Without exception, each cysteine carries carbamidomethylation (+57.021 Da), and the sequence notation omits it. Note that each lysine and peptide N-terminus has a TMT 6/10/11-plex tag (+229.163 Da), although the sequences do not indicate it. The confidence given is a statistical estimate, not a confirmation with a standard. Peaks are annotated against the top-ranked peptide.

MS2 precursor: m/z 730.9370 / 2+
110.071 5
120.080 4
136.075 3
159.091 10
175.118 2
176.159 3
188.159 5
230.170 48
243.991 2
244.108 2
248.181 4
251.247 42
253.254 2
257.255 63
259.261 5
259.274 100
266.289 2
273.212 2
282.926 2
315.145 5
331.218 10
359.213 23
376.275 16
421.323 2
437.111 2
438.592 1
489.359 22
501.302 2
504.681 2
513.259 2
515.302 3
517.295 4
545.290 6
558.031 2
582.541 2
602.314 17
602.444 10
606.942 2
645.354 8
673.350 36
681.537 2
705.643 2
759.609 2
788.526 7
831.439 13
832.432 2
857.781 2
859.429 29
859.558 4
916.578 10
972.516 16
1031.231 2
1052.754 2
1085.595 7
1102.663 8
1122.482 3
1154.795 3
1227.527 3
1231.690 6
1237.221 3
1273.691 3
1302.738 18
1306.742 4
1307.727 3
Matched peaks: 159.091 (Imm-W); 230.170 (tag ion); 315.145 (int(WGA)); 331.218 (a1); 359.213 (b1); 376.275 (y1); 489.359 (y2); 517.295 (a2); 545.290 (b2); 602.314 (b3); 602.444 (y3); 645.354 (a4); 673.350 (b4); 788.526 (y4); 831.439 (a5); 859.429 (b5); 859.558 (y5); 916.578 (y6); 972.516 (b6); 1085.595 (b7); 1102.663 (y7)
Proposed peptide: EWGAWILK
Estimated confidence: 99%
Modified residues: only the fixed ones | Molecular formula: C66[13C]8H111N13[15N]2O15 | Monoisotopic mass: 1459.8593 Da | Mass error: +0.1 ppm | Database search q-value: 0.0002 | Order not shown by the fragments: none

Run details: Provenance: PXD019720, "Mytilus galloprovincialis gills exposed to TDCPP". Sampled organism(s): Mytilus galloprovincialis. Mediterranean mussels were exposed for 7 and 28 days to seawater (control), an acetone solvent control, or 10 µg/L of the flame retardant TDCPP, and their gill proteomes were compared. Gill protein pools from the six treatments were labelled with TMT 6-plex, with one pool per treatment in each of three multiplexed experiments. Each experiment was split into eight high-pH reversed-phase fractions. Sample conditions: run type: fraction series; material: gills; mixed conditions: control, solvent control (acetone) and TDCPP 10 µg/L at 7 and 28 days; extract: high pH reversed-phase peptide fraction; fraction: fraction 7. The protein sample was treated with trypsin for digestion. Mass spectrometer: LTQ Orbitrap Elite.